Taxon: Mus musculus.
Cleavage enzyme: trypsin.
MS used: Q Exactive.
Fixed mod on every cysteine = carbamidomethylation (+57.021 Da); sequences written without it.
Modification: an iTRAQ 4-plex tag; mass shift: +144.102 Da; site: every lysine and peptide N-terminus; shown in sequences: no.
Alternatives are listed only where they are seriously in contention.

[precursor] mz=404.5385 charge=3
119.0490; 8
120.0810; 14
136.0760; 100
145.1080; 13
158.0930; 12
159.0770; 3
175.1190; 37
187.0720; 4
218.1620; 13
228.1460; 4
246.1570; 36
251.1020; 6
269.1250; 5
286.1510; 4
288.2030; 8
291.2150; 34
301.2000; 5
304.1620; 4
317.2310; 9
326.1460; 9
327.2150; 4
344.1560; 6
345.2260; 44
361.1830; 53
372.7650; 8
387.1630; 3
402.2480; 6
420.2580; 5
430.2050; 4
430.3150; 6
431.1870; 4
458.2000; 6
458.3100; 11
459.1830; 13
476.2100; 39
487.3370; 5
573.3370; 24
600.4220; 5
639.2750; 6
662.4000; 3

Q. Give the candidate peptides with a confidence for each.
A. TVIDYN(deam)GER
Confidence in the match: high

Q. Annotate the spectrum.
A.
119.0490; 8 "unknown"
120.0810; 14 "unknown"
136.0760; 100 "imm. Y"
145.1080; 13 "whole tag"
158.0930; 12 "y1-NH3"
159.0770; 3 "GE-CO internal"
175.1190; 37 "y1"
187.0720; 4 "GE internal"
218.1620; 13 "a1"
228.1460; 4 "unknown"
246.1570; 36 "b1"
251.1020; 6 "unknown"
269.1250; 5 "unknown"
286.1510; 4 "y2-H2O"
288.2030; 8 "unknown"
291.2150; 34 "unknown"
301.2000; 5 "unknown"
304.1620; 4 "y2"
317.2310; 9 "a2"
326.1460; 9 "unknown"
327.2150; 4 "b2-H2O"
344.1560; 6 "y3-NH3"
345.2260; 44 "b2"
361.1830; 53 "y3"
372.7650; 8 "unknown"
387.1630; 3 "unknown"
402.2480; 6 "unknown"
420.2580; 5 "unknown"
430.2050; 4 "unknown"
430.3150; 6 "a3"
431.1870; 4 "unknown"
458.2000; 6 "y4-H2O"
458.3100; 11 "b3"
459.1830; 13 "y4-NH3"
476.2100; 39 "y4"
487.3370; 5 "unknown"
573.3370; 24 "b4"
600.4220; 5 "unknown"
639.2750; 6 "y5"
662.4000; 3 "unknown"

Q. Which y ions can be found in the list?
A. y1, y2, y3, y4 and y5.